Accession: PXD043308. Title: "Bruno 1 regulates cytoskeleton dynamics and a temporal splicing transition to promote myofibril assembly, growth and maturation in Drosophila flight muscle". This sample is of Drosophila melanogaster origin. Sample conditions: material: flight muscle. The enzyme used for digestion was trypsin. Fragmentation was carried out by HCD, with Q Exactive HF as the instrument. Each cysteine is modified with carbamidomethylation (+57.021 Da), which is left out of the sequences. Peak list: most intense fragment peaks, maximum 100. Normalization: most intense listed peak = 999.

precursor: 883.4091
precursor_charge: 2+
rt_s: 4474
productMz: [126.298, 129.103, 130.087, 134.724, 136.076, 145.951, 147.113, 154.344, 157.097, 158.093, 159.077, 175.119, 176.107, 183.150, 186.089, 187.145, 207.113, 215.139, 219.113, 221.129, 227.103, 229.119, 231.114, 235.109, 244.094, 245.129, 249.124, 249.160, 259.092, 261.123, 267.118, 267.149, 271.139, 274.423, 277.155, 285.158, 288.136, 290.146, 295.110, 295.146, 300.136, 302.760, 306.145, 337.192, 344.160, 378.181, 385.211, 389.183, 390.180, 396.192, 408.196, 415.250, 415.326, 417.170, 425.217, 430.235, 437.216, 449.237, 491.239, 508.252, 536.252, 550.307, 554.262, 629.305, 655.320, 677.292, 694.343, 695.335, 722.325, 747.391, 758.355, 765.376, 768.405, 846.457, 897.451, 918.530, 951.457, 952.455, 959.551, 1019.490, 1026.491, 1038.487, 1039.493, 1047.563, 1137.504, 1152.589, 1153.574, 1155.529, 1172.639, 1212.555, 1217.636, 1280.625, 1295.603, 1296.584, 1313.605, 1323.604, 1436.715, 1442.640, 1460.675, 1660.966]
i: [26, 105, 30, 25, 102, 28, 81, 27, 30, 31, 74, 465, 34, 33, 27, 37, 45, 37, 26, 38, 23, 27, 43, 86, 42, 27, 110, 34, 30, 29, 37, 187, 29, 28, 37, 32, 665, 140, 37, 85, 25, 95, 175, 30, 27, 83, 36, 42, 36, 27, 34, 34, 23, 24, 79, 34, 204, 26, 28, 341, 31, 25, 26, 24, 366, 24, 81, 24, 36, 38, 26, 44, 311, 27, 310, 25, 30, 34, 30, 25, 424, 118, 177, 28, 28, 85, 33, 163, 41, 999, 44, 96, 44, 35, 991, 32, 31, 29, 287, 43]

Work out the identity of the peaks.
175.12: y1, 290.15: y2, 437.22: y3, 508.25: y4, 655.32: y5, 768.41: y6, 897.45: y7, 1026.49: y8, 1155.53: y9, 1212.56: y10, 1313.61: y11, 1460.68: y12, 159.08: b2, 306.15: b3, 554.26: b5, 158.09: y1-17, 1295.60: y11-18, 1296.58: y11-17, 288.14: b3-18, 536.25: b5-18, 207.11: int SF-28, 219.11: int FA, 221.13: int FT-28, 231.11: int FT-18, 235.11: int SF, 249.12: int FT, 259.09: int EE, 267.15: int FF-28, 295.15: int FF, 378.18: int FFT-18, 396.19: int FFT

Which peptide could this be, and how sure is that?
1. ASFFTGEEELFAFDR 99%

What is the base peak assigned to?
m/z 1212.555: y10, the last 10 residues (GEEELFAFDR), charge 1+.